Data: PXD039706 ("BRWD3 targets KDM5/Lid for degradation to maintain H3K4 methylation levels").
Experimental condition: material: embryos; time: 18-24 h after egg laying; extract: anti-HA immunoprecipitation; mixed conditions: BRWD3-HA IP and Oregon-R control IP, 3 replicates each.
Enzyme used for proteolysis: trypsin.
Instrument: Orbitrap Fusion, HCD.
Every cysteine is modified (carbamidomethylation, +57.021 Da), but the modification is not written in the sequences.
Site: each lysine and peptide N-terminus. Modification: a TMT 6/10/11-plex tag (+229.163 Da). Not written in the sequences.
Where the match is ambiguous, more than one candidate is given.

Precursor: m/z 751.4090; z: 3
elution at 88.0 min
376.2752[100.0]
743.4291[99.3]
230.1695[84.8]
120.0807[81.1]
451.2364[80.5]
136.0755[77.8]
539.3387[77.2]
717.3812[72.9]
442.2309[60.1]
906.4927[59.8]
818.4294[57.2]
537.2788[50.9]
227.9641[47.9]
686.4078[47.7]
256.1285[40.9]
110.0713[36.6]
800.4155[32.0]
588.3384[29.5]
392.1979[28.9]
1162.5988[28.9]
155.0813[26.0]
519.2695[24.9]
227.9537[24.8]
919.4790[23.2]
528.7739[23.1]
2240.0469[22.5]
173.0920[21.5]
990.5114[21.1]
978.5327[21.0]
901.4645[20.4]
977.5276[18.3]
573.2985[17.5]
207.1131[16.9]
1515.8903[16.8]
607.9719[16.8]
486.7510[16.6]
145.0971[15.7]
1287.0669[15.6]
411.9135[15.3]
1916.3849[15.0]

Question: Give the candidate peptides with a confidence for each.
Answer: LMNETTATALAYGFYK - high, 99%

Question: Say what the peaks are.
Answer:
* 376.28 = y1
* 539.34 = y2
* 686.41 = y3
* 743.43 = y4
* 906.49 = y5
* 977.53 = y6
* 588.34 = b3
* 717.38 = b4
* 818.43 = b5
* 919.48 = b6
* 990.51 = b7
* 1162.60 = b9
* 800.42 = b5-H2O
* 901.46 = b6-H2O
* 145.10 = internal TA-CO
* 155.08 = internal TA-H2O
* 173.09 = internal TA
* 120.08 = Imm-F
* 136.08 = Imm-Y
* 230.17 = intact tag
* 978.53 = y6 isotope

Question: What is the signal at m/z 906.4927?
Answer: The peak at m/z 906.4927 is y5: the last 5 residues (YGFYK), charge 1+.